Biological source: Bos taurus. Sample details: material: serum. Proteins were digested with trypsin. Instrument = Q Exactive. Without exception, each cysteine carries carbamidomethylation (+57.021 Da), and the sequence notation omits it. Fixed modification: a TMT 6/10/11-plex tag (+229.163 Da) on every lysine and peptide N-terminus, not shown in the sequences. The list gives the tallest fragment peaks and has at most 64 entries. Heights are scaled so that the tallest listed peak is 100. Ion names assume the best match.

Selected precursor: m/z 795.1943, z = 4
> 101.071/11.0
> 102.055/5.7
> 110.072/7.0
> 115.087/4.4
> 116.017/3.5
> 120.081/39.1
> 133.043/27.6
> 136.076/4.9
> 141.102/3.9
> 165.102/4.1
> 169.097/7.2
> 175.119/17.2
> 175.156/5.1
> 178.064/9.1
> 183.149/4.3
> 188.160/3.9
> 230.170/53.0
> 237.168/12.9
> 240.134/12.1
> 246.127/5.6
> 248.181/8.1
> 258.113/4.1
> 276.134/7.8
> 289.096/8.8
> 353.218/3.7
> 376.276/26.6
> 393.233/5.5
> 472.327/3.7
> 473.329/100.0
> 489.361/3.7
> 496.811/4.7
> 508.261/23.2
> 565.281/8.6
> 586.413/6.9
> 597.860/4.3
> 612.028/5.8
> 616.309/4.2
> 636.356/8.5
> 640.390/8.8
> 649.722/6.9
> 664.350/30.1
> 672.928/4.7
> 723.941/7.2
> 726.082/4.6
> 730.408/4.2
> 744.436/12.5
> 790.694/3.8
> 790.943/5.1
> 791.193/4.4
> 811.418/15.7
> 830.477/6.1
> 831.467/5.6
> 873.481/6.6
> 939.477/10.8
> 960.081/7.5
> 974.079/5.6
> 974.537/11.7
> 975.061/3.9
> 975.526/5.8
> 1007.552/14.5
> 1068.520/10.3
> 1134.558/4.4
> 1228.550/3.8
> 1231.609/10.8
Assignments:
101.071: Q immonium
102.055: E immonium
133.043: C(cam) immonium
136.076: Y immonium
175.119: y1
230.170: whole tag
496.811: b4(2+)
597.860: b6(2+)
612.028: b11(3+)
616.309: y11(2+)
649.722: b12(3+)
723.941: b8-NH3(2+)
744.436: y7
790.694: precursor-H2O(4+)
790.943: precursor-NH3(4+)
791.193: precursor-NH3(4+) 13C
873.481: y8
974.079: b12(2+)
1134.558: y10
1231.609: y11
Peptide matches:
1. LKYETTIRPICLPCTEGSIQALR | fairly high
Modified residues: only the fixed ones
Molecular formula: C134[13C]8H239N35[15N]2O40S2
Explained intensity: 30%
Species: Bos taurus
Precursor neutral mass: 3176.748 Da
Stretches of unproven order: L1-E4, I7-C11, C14-T15, G17-L22